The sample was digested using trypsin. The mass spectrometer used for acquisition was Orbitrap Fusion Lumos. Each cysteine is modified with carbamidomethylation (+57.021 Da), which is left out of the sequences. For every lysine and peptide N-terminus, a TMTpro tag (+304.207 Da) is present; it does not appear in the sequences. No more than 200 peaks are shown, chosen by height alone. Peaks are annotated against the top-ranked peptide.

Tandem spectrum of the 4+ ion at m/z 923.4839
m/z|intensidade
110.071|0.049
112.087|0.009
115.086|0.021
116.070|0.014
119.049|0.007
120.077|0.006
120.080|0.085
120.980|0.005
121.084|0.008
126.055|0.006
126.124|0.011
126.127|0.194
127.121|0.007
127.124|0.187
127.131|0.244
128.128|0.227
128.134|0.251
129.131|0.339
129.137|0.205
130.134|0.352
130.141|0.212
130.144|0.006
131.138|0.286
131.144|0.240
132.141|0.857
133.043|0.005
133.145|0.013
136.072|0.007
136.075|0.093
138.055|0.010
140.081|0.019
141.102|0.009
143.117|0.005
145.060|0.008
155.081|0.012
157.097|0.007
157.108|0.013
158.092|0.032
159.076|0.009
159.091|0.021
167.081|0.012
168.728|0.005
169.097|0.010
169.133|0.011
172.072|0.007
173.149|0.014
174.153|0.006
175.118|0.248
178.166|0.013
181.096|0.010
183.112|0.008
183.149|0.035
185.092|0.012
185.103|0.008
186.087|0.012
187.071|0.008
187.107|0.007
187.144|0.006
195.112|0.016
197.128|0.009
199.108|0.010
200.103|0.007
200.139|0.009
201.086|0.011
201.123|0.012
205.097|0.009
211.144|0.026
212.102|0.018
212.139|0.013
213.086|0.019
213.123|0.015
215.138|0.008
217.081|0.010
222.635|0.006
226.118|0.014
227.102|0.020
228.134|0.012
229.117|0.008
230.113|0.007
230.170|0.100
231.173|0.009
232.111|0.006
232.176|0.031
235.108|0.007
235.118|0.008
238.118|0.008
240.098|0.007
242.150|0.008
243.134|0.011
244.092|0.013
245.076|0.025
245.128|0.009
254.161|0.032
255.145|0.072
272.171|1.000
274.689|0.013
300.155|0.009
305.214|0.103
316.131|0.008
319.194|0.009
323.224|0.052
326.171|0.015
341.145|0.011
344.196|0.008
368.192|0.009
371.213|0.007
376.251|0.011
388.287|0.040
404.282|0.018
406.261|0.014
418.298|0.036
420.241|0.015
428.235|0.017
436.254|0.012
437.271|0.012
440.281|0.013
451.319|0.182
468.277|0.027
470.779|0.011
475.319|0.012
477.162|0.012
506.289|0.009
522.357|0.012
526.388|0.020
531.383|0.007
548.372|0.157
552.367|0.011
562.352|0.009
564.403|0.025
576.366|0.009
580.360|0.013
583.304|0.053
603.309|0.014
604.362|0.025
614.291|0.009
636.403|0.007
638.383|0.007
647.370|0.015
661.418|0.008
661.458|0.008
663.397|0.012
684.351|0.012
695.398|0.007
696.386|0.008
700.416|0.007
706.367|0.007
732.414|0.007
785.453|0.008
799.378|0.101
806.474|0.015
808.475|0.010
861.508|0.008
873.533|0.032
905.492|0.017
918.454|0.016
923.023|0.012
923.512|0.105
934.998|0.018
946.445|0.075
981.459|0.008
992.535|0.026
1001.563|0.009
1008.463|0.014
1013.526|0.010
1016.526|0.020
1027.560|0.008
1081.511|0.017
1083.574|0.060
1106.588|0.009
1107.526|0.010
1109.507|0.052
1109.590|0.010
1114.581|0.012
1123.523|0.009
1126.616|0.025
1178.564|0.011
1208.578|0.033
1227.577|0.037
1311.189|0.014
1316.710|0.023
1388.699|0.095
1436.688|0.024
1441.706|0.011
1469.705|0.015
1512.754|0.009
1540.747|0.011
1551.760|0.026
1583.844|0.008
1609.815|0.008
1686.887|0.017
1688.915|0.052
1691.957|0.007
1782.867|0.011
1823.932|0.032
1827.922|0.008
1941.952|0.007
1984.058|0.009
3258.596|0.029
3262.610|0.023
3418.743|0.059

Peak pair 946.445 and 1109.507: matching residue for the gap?
It works out to 163.062, which fits tyrosine (Y) (residue mass 163.063).

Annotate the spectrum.
175.118 y(1), 272.171 y(2), 1123.523 y(9), 468.277 b(1), 583.304 b(2), 684.351 b(3), 799.378 b(4), 946.445 b(5), 1109.507 b(6), 1208.578 b(7), 1436.688 b(9), 934.998 b(10)^2+, 1016.526 b(11)^2+, 992.535 b(19)^3+, 157.108 y(1)-H2O, 158.092 y(1)-NH3, 254.161 y(2)-H2O, 255.145 y(2)-NH3, 1008.463 y(8)-H2O, 440.281 a(1), 918.454 a(5), 1081.511 a(6), 183.149 int PL-CO, 185.092 int PD-CO, 201.123 int LD-CO, 211.144 int PL, 213.086 int PD, 217.081 int DT, 229.117 int LD, 245.128 int PF, 661.418 int LDK, 112.087 immonium R-NH3, 120.080 immonium F, 136.075 immonium Y, 305.214 whole tag, 126.124 reporter ion, 126.127 reporter ion, 127.121 reporter ion, 127.124 reporter ion, 127.131 reporter ion, 128.128 reporter ion, 128.134 reporter ion, 129.131 reporter ion, 129.137 reporter ion, 130.134 reporter ion, 130.141 reporter ion, 130.144 reporter ion, 131.138 reporter ion, 131.144 reporter ion, 132.141 reporter ion, 133.145 reporter ion, 121.084 immonium F isotope

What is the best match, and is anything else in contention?
YDTDFYVLDKYPLAVRPFYTMPDPR [99%]

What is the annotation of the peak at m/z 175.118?
You are looking at y(1) at m/z 175.118, which corresponds to the last residue (R), charge 1+.

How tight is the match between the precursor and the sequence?
The theoretical m/z is 923.4845, which gives an error of -0.7 ppm.

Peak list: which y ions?
y1, y2 and y9.

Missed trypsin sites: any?
1 (after K10).